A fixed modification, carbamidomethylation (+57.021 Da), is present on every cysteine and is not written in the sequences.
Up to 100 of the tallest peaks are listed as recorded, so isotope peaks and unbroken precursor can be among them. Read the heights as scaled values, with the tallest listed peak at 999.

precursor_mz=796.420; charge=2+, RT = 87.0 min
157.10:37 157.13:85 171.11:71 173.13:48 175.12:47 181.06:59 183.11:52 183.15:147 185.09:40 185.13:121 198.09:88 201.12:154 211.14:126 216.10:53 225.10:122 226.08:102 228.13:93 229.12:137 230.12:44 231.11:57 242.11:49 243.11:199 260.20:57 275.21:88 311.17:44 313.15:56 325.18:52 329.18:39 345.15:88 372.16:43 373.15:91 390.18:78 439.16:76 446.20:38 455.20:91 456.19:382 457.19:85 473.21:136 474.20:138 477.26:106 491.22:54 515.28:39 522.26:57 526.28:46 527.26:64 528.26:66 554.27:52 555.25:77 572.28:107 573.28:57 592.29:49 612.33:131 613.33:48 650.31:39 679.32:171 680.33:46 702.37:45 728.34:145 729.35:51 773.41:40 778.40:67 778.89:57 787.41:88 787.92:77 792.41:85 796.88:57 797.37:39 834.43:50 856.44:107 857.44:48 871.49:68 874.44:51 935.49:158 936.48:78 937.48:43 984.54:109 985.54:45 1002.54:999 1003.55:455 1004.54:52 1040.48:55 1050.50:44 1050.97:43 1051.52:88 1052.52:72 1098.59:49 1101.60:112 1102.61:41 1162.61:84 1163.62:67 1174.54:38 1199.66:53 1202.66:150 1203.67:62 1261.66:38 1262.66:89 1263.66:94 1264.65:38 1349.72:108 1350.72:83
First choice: VAGTTGGITALQM[Oxidation]DIK, 90%
Chemical formula: C67H118N18O24S
Explained intensity: 12%
Bond coverage: 9 of 15
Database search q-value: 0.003
What each peak is: 171.11 b2, 228.13 b3, 260.20 y2, 311.17 b4-H2O, 329.18 b4, 522.26 y4, 650.31 y5, 787.41 prec-H2O^2, 834.43 y7, 871.49 y8-CH4SO, 935.49 y8, 1162.61 y11, 1163.62 y11 iso1, 1199.66 y12-CH4SO, 1263.66 y12

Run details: Protease used: trypsin. The measurements were made on Q Exactive.